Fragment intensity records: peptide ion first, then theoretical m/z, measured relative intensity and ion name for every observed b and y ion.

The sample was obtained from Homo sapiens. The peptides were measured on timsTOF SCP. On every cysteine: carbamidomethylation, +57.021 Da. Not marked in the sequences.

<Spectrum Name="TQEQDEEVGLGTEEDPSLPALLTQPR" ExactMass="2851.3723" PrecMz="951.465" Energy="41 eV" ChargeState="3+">
<mass_to_charge>448.272 487.215 501.278 504.814 596.856 602.242 654.370 718.891 727.446 731.284 833.936 860.327 862.447 895.536 959.395 1016.417 1095.652 1129.501 1186.522 1192.705</mass_to_charge>
<i>656 650 444 1000 694 550 413 56 350 550 538 306 875 569 631 625 387 712 375 525</i>
<ann>"y8^2+" "b4" "y4" "y9^2+" "y11^2+" "b5" "y12^2+" "y13^2+" "y6" "b6" "y15^2+" "b7" "y16^2+" "y8" "b8" "b9" "y10" "b10" "b11" "y11"</ann>
</Spectrum>

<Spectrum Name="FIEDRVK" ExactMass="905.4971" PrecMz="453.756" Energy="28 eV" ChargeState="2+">
<mass_to_charge>246.181 261.160 390.202 402.282 517.309 646.352 661.330 759.436</mass_to_charge>
<i>341 402 211 517 199 1000 283 805</i>
<ann>"y2" "b2" "b3" "y3" "y4" "y5" "b5" "y6"</ann>
</Spectrum>

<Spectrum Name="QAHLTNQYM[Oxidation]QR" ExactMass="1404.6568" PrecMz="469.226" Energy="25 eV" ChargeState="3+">
<mass_to_charge>276.150 303.178 337.162 450.213 450.246 551.294 603.788 613.276 639.306 665.337 741.335 793.395 855.378 956.458 1103.494</mass_to_charge>
<i>678 111 550 1000 491 386 649 591 620 474 509 404 479 415 181</i>
<ann>"b5^2+" "y2" "b3" "y3" "b4" "b5" "y9^2+" "y4" "y10^2+" "b6" "y5" "b7" "y6" "b8" "b9"</ann>
</Spectrum>